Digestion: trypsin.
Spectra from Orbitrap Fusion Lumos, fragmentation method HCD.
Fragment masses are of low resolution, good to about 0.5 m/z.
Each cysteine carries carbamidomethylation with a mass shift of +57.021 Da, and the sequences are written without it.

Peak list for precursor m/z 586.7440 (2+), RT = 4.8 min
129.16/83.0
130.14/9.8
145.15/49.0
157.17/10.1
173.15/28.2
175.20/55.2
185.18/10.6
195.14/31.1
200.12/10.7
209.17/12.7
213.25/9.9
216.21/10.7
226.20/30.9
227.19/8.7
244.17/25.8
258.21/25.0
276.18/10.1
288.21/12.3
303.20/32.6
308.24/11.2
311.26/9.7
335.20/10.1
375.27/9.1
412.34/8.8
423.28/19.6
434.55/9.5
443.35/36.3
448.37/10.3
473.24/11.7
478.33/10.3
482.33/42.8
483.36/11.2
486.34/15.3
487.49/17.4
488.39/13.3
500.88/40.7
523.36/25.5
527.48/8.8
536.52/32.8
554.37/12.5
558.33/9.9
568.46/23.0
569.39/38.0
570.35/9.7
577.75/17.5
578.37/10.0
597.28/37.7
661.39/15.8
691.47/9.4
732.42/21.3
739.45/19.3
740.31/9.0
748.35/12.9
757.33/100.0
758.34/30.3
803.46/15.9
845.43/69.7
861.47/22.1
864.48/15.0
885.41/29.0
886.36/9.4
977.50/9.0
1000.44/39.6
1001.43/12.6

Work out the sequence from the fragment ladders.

The neutral mass calculated from the precursor m/z 586.7440 and charge 2+ is 1171.473 Da.

From a start of water plus a proton (19.018), the y ions read from the C-terminal end:
y1 175.20: +156.18 = R
y2 335.20: +160.00 = C(+57.02)
y3 482.33: +147.13 = F
y4 597.28: +114.95 = D
y5 757.33: +160.05 = C(+57.02)
y6 885.41: +128.08 = K/Q
y7 1000.44: +115.03 = D
Mass difference, last y ion to MH+: 172.04 = maybe A + T, or D + G; order not shown

b ladder, starting at 1.007 for a proton, read from the N-terminus:
b2 173.15: +172.14 = maybe A + T, or D + G; order not shown
b3 288.21: +115.06 = D
b 691.47: +403.26 = a stretch of undetermined residues
From the end of the b ladder to the whole peptide (MH+, less water): 463.00 = a stretch of undetermined residues

These singly charged ions give only part of the sequence: [gap 172.14]D(K/Q)CDFCR.

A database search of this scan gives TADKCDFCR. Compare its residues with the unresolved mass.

TA weighs 172.085, for the gap of 172.14.
The peptide's calculated mass is 1171.475 Da.

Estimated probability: 99%
Assigned peaks:
mz,ion
145.15,a2
157.17,y1-18
173.15,b2
175.20,y1
288.21,b3
335.20,y2
443.35,y6^2
482.33,y3
483.36,y3 isotope
500.88,y7^2
536.52,y8^2
558.33,b5-18
577.75,precursor-18^2
597.28,y4
691.47,b6
757.33,y5
758.34,y5 isotope
885.41,y6
886.36,y6 isotope
1000.44,y7
1001.43,y7 isotope